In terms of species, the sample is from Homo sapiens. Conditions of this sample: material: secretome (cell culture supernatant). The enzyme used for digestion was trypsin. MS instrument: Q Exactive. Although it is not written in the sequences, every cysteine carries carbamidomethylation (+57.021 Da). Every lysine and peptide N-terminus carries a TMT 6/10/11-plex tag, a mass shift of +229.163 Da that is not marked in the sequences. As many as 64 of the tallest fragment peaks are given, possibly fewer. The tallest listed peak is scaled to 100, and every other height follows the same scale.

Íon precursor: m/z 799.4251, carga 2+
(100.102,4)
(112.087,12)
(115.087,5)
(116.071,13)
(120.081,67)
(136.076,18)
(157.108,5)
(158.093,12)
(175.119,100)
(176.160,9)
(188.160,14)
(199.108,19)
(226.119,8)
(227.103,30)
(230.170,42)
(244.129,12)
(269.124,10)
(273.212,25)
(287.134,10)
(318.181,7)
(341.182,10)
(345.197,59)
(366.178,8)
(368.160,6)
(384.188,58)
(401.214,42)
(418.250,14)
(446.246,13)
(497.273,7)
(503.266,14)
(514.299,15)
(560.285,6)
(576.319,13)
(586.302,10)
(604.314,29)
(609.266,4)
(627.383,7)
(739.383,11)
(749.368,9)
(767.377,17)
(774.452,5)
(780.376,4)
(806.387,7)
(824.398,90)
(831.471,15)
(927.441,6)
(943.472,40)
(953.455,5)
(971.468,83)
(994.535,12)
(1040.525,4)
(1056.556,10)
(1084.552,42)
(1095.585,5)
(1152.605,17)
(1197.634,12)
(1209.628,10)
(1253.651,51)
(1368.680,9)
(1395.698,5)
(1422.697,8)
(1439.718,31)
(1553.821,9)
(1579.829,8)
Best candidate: DTGTYGFLLPER, 99%
Mass error: +0.4 ppm; Cleavages seen: 10 of 11; Protein match: Carboxypeptidase B2 (CPB2, Q96IY4); Neutral mass: 1596.836 Da; Stretches of unproven order: P10-E11
Assigned peaks:
ion	m/z
immonium R-NH3	112.087
immonium F	120.081
immonium Y	136.076
y1-H2O	157.108
y1-NH3	158.093
y1	175.119
PE-CO internal	199.108
PE internal	227.103
whole tag	230.170
y2-NH3	287.134
GFL internal	318.181
b1	345.197
YGF internal	368.160
y3-NH3	384.188
y3	401.214
a2	418.250
b2	446.246
y4-NH3	497.273
b3	503.266
y4	514.299
a4	576.319
b4-H2O	586.302
b4	604.314
y5	627.383
a5	739.383
b5-H2O	749.368
b5	767.377
y6	774.452
b6-H2O	806.387
b6	824.398
y7	831.471
a7	943.472
b7-H2O	953.455
b7	971.468
y8	994.535
a8	1056.556
b8	1084.552
y9	1095.585
y10	1152.605
b9	1197.634
y11	1253.651